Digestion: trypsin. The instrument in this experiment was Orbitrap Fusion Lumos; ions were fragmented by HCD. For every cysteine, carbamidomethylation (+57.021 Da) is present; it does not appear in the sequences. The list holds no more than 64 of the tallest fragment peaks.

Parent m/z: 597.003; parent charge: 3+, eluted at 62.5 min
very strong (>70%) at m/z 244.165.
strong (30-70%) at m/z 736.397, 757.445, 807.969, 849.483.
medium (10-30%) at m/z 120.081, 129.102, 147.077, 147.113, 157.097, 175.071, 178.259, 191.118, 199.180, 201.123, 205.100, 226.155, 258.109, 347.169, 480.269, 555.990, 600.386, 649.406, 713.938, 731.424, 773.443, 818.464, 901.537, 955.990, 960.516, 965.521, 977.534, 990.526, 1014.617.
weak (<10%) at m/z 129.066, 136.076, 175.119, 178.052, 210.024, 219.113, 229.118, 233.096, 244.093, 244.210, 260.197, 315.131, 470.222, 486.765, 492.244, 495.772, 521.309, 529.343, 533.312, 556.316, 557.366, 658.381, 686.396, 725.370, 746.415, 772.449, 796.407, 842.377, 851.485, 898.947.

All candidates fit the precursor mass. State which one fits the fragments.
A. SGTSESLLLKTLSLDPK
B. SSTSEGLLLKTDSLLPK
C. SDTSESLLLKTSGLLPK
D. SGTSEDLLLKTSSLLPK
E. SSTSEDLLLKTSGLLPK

Choose B, SSTSEGLLLKTDSLLPK. The number of matched b and y ions is 7 for A, 11 for B, 3 for C, 5 for D and 8 for E.

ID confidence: 0.99
Identified fragments: 129.102 (y(1)-H2O), 147.077 (a(2)), 147.113 (y(1)), 175.071 (b(2)), 226.155 (y(2)-H2O), 244.165 (y(2)), 258.109 (b(3)-H2O), 557.366 (y(5)), 649.406 (y(12)^2), 757.445 (y(14)^2), 773.443 (y(7)), 807.969 (y(15)^2), 851.485 (y(16)^2), 901.537 (y(8)), 1014.617 (y(9))